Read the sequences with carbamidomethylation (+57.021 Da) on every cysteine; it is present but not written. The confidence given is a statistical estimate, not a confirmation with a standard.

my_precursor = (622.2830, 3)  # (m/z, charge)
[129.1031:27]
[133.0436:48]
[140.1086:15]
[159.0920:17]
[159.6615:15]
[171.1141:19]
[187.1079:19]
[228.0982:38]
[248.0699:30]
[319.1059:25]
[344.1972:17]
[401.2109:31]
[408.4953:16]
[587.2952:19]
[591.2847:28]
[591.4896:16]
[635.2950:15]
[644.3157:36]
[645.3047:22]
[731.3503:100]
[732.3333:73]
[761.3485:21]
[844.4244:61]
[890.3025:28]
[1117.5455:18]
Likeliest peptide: SCAAAGTECLISGWGNT[Dehydrated]K (prob. 85%) or something unlisted (prob. 15%)
Calculated monoisotopic mass: 1863.8244 Da
Bond coverage: 9 of 17
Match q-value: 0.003
Protein: Trypsin (P00761)
Residues: 116-133
Precursor neutral mass: 1863.827 Da
Order not shown by the fragments: S1-C2, A4-E8, C9-L10, N16-K18
Fragment annotation:
y_7	731.3503
y_8	844.4244
Imm-C(cam)	133.0436
y_6	644.3157
y_4	401.2109
b_2	248.0699
b_9-H2O	890.3025
y_1-H2O	129.1031
b_3	319.1059
y_5	587.2952
y_10	1117.5455
y_3	344.1972
Imm-W	159.0920

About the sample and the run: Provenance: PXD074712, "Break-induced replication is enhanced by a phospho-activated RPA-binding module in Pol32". The study covers Escherichia coli and Saccharomyces cerevisiae. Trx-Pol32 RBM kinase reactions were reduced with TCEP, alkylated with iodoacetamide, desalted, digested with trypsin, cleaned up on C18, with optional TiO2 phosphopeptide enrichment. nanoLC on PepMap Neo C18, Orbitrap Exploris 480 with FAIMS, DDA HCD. The sample: material: recombinant Trx-Pol32 RBM (aa 248-264) fusion protein expressed in E. coli; treatment: in vitro kinase reaction with TAP-tagged Cka2. Protease: trypsin. Fragmentation was carried out by HCD, with Orbitrap Exploris 480 as the instrument.